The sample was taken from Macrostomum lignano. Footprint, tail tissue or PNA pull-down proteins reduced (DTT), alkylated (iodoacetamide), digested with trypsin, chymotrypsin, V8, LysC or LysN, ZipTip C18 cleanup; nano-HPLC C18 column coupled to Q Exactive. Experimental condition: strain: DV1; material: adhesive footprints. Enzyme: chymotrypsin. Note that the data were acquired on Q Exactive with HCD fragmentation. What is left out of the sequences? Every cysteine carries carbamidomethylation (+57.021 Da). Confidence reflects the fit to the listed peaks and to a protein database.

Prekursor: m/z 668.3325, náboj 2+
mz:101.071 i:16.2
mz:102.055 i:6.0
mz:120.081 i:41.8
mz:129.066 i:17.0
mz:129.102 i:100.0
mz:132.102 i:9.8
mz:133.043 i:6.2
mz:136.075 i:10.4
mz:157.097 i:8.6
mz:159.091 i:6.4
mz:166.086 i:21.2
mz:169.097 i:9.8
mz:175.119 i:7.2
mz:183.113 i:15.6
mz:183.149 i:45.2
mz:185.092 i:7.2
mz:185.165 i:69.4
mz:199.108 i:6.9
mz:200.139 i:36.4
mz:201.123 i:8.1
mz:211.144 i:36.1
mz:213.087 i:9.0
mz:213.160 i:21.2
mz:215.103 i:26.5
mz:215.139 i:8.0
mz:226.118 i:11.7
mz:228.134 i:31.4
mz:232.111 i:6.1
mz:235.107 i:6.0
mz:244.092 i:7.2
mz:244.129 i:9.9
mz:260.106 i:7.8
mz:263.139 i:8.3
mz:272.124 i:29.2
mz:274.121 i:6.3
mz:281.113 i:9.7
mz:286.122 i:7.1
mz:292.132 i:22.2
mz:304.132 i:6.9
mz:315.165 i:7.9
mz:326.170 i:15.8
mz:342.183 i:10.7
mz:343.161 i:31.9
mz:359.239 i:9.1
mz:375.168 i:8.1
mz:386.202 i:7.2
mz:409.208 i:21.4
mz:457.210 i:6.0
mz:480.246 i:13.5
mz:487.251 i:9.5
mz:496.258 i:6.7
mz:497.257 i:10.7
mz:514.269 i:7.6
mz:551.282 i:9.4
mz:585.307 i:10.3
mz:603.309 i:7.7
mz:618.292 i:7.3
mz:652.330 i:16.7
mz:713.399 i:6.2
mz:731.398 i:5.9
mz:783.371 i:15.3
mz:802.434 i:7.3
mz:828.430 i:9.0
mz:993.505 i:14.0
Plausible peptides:
1. AGVDPLMTAAKDF | 99%
Mods: none | Chemical formula: C59H94N14O19S | Bonds covered: 10 of 12 | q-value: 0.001 | Stretches of unproven order: A1-G2, P5-L6
Assigned peaks: 120.081: imm F; 200.139: a3; 343.161: b4; 228.134: b3; 272.124: int. GVD; 409.208: y3; 166.086: y1; 129.066: b2; 652.330: y6; 101.071: a2; 326.170: int. DPL; 783.371: y7; 993.505: y9; 480.246: y4; 226.118: int. TAA-H2O; 342.183: int. PLM; 497.257: y9++; 585.307: int. PLMTAA; 244.129: int. TAA; 281.113: y2; 551.282: y5; 375.168: int. MTAA; 315.165: a4; 514.269: int. PLMTA; 386.202: int. AAKD; 286.122: int. MTA-H2O; 304.132: int. MTA; 457.210: int. DPLM